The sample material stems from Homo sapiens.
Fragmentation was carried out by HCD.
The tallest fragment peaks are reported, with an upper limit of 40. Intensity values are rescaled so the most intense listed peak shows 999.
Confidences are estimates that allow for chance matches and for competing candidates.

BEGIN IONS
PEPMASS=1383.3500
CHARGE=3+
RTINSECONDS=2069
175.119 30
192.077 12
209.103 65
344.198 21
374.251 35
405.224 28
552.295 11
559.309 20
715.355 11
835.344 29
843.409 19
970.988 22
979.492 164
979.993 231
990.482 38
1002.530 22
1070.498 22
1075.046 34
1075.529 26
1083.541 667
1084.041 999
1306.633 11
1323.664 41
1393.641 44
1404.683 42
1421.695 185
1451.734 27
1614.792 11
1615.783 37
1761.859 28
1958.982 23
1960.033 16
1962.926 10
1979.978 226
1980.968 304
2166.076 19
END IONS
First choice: VGDIVSFMHSFEEKYGRAHPVFYQGTYSQALNDAKR
Estimated probability: 0.90
Modifications: none; Matched intensity: 67%; Bonds covered: 9 of 35; Taxon: Homo sapiens; Order not shown by the fragments: V1-R17, A18-H19, P20-V21, G25-Y27, S28-D33, A34-K35
Annotated peaks:
1084.041	y19^2+i
1083.541	y19^2
979.993	y17^2+i
979.492	y17^2
1323.664	y12
374.251	y3
175.119	y1
405.224	AHPV internal
1761.859	y15
1451.734	y13
970.988	y17-NH3^2
1002.530	y9
344.198	PVF internal
2166.076	y19
1306.633	y12-NH3
1614.792	y14